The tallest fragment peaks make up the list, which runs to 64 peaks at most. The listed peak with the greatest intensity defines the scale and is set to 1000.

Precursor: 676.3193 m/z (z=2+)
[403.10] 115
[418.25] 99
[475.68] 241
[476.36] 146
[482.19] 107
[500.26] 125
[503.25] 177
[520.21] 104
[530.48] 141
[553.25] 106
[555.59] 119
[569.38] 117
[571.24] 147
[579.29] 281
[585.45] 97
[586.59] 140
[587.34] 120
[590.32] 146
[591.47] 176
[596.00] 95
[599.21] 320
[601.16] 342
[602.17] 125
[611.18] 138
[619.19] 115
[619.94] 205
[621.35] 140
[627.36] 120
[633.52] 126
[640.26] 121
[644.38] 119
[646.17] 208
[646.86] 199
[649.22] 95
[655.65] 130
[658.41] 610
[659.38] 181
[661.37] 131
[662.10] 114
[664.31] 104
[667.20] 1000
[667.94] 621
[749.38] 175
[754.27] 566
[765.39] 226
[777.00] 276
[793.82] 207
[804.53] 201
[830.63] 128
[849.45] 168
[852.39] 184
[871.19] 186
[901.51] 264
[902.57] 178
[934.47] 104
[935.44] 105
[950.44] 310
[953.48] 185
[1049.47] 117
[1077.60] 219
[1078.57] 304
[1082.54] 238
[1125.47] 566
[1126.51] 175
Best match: LIGDTSWGSGC[Carbamidomethyl]AK, probability 99%
Modified residues: carbamidomethylation on C11
Chemical formula: C57H90N16O20S
Calculated mass: 1350.6238 Da
Precursor error: +0.2 ppm
Explained intensity: 25%
Bonds covered: 6 of 12
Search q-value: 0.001
Protein match: Transmembrane protease serine 2 (TMPRSS2, O15393)
Residues the ladder does not order: G3-D4, G8-K13
Fragment ions: 579.29 y6; 765.39 y7; 852.39 y8; 953.48 y9; 1125.47 y11; 619.94 y12^2; 500.26 b5; 587.34 b6; 935.44 y9-H2O; 569.38 b6-H2O; 667.20 parent-H2O^2; 1126.51 y11 13C

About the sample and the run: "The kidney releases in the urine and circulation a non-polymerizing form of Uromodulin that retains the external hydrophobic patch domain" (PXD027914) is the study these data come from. The sample material stems from Homo sapiens. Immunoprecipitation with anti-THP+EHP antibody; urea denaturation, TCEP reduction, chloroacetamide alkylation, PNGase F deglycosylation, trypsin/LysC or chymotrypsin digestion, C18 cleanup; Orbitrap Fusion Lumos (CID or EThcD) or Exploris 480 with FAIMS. Conditions of this sample: method: Orbitrap Fusion Lumos, trypsin digest, CID. Digested with trypsin. Method used for fragmentation: CID. MS2 resolution: low (0.5 m/z tolerance).